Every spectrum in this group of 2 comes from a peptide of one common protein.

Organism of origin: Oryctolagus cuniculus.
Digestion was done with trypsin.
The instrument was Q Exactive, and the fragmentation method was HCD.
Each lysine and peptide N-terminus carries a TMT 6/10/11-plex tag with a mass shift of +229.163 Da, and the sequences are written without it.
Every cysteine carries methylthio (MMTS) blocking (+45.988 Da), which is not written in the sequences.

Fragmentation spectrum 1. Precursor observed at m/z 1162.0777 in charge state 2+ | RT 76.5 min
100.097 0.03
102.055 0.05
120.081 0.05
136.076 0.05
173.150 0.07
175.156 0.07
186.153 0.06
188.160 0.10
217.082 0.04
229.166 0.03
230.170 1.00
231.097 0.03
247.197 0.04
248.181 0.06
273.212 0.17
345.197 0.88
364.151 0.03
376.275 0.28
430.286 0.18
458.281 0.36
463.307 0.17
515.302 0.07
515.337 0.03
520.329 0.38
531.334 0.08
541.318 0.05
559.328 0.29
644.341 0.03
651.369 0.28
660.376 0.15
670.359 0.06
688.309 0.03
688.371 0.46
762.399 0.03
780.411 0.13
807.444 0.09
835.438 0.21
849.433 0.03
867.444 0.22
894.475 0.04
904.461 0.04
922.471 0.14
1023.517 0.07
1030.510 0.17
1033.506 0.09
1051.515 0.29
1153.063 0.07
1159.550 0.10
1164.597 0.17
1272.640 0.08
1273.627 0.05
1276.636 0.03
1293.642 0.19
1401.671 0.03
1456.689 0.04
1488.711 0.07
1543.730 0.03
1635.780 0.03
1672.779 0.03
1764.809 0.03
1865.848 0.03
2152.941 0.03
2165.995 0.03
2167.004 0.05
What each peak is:
376.275	y1
463.307	y2
520.329	y3
651.369	y4
780.411	y5
867.444	y6
1030.510	y7
1159.550	y8
1272.640	y9
1401.671	y10
1488.711	y11
1635.780	y12
1764.809	y13
345.197	b1
458.281	b2
559.328	b3
688.371	b4
835.438	b5
922.471	b6
1051.515	b7
1164.597	b8
1293.642	b9
1543.730	b11
1672.779	b12
762.399	y5-18
849.433	y6-18
541.318	b3-18
670.359	b4-18
904.461	b6-18
1033.506	b7-18
430.286	a2
531.334	a3
660.376	a4
807.444	a5
894.475	a6
1023.517	a7
1153.063	prec-18(2+)
217.082	int SE
231.097	int TE
364.151	int EFS
102.055	imm(E)
120.081	imm(F)
136.076	imm(Y)
230.170	cleaved tag
Likeliest peptide: DLTEFSELEYSEMGSK
P(correct): 0.99

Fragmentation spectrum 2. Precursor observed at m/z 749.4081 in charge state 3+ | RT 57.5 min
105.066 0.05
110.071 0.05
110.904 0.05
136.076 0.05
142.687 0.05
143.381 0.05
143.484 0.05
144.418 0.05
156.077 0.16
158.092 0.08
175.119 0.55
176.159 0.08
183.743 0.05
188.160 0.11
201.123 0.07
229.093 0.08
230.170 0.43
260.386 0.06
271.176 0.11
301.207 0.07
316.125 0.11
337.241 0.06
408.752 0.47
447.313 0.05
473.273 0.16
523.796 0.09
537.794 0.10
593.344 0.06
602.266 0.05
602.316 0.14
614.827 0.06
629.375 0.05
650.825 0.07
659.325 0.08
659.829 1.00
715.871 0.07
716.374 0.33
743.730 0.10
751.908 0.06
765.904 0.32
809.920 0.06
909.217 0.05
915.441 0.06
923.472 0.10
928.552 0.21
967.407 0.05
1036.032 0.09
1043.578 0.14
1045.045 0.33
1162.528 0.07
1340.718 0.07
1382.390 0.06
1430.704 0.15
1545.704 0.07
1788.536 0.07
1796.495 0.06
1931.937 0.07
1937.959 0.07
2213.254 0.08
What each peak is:
175.119	y1
629.375	y5
928.552	y8
1043.578	y9
1430.704	y12
715.871	y12(2+)
408.752	b3(2+)
473.273	b4(2+)
537.794	b5(2+)
602.316	b6(2+)
659.829	b7(2+)
716.374	b8(2+)
765.904	b9(2+)
923.472	b12(2+)
158.092	y1-17
271.176	y2-17
650.825	b7-18(2+)
743.730	prec-17(3+)
229.093	int NN
316.125	int SNN
230.170	cleaved tag
Likeliest peptide: NKDEEEDLVSNNILR
P(correct): 0.99

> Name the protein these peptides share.
Reticulon (RTN4, G1T2I5).

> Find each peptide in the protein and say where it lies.
DLTEFSELEYSEMGSK (207-222), NKDEEEDLVSNNILR (246-260).

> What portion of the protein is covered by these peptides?
3% of the protein: 31 of 1110 residues.